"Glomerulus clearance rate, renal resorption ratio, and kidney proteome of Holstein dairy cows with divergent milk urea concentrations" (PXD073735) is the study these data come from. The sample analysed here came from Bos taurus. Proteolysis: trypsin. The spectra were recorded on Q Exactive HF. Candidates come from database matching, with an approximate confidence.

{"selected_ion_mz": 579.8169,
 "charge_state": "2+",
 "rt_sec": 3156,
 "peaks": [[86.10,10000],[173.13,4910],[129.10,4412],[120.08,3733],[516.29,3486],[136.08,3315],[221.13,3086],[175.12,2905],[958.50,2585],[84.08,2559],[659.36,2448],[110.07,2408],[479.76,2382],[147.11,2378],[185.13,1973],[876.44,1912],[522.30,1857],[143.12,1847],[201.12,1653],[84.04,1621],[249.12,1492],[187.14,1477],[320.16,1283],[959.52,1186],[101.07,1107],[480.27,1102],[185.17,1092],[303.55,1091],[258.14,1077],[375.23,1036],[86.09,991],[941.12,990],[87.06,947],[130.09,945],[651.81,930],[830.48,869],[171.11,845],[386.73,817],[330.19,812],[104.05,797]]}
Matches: {"SLGELHFLSR": "very high, 99%"}
Modifications: none | Elemental formula: C52H83N15O15 | Monoisotopic mass: 1157.6193 Da | Mass error: -0.1 ppm | Neutral mass: 1157.619 Da | Residues the ladder does not order: S1-L2, L8-S9
Marked peaks:
ion	m/z
imm. E-H2O	84.04
imm. L/I	86.10
imm. H	110.07
imm. F	120.08
internal LG-CO	143.12
internal LG	171.11
a2	173.13
y1	175.12
b2	201.12
b3	258.14
y5²⁺	330.19
y3	375.23
y6²⁺	386.73
y8²⁺	479.76
y4	522.30
y5	659.36
y8	958.50